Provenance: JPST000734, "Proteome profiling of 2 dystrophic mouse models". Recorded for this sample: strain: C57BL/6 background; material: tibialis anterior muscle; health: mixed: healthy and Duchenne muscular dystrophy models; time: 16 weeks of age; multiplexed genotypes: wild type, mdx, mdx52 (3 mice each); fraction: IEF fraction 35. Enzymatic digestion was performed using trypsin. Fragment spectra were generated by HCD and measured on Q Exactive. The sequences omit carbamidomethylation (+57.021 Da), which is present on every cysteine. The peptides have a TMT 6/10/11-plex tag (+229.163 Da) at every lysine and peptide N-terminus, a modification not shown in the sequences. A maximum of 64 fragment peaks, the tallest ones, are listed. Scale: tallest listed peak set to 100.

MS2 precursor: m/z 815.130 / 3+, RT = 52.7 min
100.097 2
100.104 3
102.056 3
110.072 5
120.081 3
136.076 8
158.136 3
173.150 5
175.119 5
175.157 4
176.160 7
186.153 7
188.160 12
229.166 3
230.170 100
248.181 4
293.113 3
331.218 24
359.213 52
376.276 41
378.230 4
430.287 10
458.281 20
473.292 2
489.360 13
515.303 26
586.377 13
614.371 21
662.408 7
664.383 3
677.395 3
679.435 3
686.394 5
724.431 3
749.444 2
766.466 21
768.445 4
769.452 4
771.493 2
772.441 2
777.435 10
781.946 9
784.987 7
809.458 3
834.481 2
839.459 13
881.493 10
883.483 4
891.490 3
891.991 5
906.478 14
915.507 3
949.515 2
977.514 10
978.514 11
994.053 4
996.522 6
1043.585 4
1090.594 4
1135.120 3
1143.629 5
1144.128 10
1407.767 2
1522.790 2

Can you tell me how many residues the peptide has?
The peptide is 15 residues long.

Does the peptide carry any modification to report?
Yes, namely oxidation to kynurenine on W13.

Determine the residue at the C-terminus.
Residue: lysine (K).

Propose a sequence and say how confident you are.
EVGVYEALKDDSW[Trp->Kynurenin]LK
Posterior probability: 90%

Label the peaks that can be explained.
[(230.170, "whole tag"), (359.213, "b1"), (376.276, "y1"), (515.303, "b3"), (331.218, "a1"), (614.371, "b4"), (766.466, "y4"), (458.281, "b2"), (906.478, "b6"), (586.377, "a4"), (489.360, "y2"), (839.459, "b11^2"), (978.514, "y6-H2O"), (430.287, "a2"), (881.493, "y5"), (777.435, "b5"), (977.514, "b7"), (781.946, "b10^2"), (136.076, "imm Y"), (662.408, "y3-NH3"), (996.522, "y6"), (769.452, "y9^2"), (1090.594, "b8"), (679.435, "y3"), (915.507, "y11^2"), (677.395, "y7^2"), (724.431, "b9^2"), (809.458, "parent-NH3^3"), (102.056, "imm E"), (293.113, "int YE"), (473.292, "int KD"), (749.444, "y4-NH3"), (949.515, "a7")]

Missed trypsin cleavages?
1 found, after K9.

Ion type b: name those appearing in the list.
b1, b2, b3, b4, b5, b6, b7, b8, b9, b10 and b11.